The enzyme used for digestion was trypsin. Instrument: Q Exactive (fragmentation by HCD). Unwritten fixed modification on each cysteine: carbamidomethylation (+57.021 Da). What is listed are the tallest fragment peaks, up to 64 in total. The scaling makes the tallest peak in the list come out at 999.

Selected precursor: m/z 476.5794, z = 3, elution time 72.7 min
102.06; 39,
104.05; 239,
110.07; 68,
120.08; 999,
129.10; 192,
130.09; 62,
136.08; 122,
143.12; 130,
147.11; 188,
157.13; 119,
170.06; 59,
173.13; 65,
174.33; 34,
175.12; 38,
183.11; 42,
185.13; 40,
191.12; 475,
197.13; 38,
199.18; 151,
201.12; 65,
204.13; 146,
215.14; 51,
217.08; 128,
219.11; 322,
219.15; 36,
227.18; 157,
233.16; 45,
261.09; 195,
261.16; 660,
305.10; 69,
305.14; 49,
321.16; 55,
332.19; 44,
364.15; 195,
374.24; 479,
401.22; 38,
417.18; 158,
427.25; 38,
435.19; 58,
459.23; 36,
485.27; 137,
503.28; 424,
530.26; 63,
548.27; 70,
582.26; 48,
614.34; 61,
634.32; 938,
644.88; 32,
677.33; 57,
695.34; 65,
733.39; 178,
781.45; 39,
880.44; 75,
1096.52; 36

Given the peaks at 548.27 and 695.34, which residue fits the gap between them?
With a residue mass of 147.07, phenylalanine (F) matches the gap of 147.07.

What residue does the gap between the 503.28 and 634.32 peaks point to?
Subtraction gives 131.04, which matches the residue mass of methionine (M) (131.04).

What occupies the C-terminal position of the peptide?
The residue is lysine (K).

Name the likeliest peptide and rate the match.
AFISEFVMEIGGK
How sure: secure, 99%

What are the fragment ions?
imm. E: 102.06
imm. M: 104.05
imm. F: 120.08
y1-H2O: 129.10
y1-NH3: 130.09
y1: 147.11
int. IS-CO: 173.13
int. IS-H2O: 183.11
a2: 191.12
int. IS: 201.12
y2: 204.13
int. SE: 217.08
b2: 219.11
int. ME: 261.09
y3: 261.16
b3: 332.19
int. SEF: 364.15
y4: 374.24
b4-H2O: 401.22
y5-H2O: 485.27
y5: 503.28
b5-H2O: 530.26
b5: 548.27
y6: 634.32
b6-H2O: 677.33
b6: 695.34
y7: 733.39
y10: 1096.52

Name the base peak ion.
m/z 120.08: imm. F, the immonium ion of phenylalanine.